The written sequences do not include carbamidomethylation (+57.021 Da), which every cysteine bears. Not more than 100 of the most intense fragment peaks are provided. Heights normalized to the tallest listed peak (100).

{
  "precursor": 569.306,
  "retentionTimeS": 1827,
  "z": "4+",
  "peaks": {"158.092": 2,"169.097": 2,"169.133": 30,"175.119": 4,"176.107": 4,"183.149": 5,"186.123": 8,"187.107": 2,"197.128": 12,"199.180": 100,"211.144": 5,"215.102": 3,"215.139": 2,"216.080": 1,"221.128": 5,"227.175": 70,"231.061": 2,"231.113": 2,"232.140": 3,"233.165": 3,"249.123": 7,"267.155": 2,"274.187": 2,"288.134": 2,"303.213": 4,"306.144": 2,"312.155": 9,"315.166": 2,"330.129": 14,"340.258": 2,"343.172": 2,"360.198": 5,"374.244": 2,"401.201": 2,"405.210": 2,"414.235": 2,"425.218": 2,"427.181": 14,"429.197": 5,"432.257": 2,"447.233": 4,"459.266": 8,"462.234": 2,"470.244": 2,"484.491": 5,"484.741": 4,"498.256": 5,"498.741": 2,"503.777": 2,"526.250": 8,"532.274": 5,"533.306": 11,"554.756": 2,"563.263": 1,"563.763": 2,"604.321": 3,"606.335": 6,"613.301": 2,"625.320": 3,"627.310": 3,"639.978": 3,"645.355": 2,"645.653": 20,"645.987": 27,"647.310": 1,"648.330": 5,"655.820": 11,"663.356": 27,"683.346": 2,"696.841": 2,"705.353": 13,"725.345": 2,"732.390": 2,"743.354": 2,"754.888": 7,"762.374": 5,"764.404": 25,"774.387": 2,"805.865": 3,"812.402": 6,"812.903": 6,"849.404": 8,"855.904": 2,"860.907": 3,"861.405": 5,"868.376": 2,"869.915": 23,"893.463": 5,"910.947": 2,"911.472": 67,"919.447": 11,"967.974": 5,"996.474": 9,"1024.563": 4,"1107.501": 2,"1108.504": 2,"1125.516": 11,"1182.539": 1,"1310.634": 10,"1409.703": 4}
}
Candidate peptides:
1. LLLPVDN(deam)VVGKEFSNDTERK: confident
Modified residues: deamidation on N7
Theoretical neutral mass: 2273.1903 Da
Bond coverage: 17 of 19
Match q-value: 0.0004
Neutral mass: 2273.195 Da
Labelled peaks:
  169.133 int. PV-CO
  183.149 int. LP-CO
  186.123 int. GK
  187.107 int. VD-CO
  197.128 int. PV
  199.180 a2
  211.144 int. LP
  215.102 int. VD
  227.175 b2
  231.061 int. DN(deam)
  267.155 y4^2+
  303.213 y2
  312.155 int. PVD
  315.166 int. GKE
  330.129 int. VDN(deam)
  340.258 b3
  405.210 int. KEF
  414.235 int. VGKE
  427.181 int. PVDN(deam)
  429.197 int. VDN(deam)V
  432.257 y3
  462.234 int. GKEF
  484.491 y17^4+
  484.741 y17^4+ isotope
  498.741 y8^2+
  526.250 int. PVDN(deam)V
  533.306 y4
  563.263 y9^2+
  563.763 y9^2+ isotope
  613.301 y16^3+
  625.320 int. PVDN(deam)VV
  627.310 y10^2+
  645.653 y17^3+
  645.987 y17^3+ isotope
  647.310 y11-NH3^2+
  648.330 y5
  655.820 y11^2+
  683.346 y18^3+
  696.841 y12-NH3^2+
  705.353 y12^2+
  754.888 y13^2+
  762.374 y6
  812.402 y14^2+
  812.903 y14^2+ isotope
  849.404 y7
  860.907 y15-H2O^2+
  861.405 y15-NH3^2+
  869.915 y15^2+
  919.447 y16^2+
  967.974 y17^2+
  996.474 y8
  1107.501 y9-H2O
  1108.504 y9-H2O isotope
  1125.516 y9
  1310.634 y11
  1409.703 y12

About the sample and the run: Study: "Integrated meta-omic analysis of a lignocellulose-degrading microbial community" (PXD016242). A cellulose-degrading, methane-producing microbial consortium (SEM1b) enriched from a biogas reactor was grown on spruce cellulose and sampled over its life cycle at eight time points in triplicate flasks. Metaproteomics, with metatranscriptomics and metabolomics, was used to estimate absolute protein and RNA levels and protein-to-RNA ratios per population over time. Proteins were digested with trypsin. Spectra were acquired by HCD fragmentation; the instrument was Q Exactive.